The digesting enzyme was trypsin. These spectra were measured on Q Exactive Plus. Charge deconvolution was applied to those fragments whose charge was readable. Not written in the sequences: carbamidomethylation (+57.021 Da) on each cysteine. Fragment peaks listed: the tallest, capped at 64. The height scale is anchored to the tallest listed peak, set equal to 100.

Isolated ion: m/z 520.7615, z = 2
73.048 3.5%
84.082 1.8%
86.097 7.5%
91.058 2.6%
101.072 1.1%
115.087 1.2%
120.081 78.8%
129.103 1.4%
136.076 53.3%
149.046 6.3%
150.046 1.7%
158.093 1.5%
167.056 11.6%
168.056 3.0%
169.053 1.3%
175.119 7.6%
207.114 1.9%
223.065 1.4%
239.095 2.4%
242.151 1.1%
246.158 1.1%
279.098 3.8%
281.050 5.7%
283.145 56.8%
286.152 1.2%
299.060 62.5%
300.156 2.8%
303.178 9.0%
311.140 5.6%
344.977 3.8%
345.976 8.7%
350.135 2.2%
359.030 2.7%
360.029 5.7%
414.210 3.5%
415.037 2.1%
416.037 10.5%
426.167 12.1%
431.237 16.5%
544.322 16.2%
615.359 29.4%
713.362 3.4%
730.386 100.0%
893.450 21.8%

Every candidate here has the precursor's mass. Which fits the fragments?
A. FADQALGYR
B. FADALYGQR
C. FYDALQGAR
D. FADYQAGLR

C, peptide FYDALQGAR.

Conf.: near certain, 99%
Identified fragments: 175.119 y1 +R; 246.158 y2 +A; 303.178 y3 +G; 431.237 y4 +Q; 544.322 y5 +L; 615.359 y6 +A; 730.386 y7 +D; 893.450 y8 +Y; 311.140 b2 +FY; 426.167 b3 +D; 158.093 y1-NH3; 286.152 y3-NH3; 414.210 y4-NH3; 713.362 y7-NH3; 283.145 a2; 242.151 internal LQ; 279.098 internal YD; 300.156 internal DAL; 350.135 internal YDA; 86.097 imm(L/I); 101.072 imm(Q); 120.081 imm(F); 136.076 imm(Y)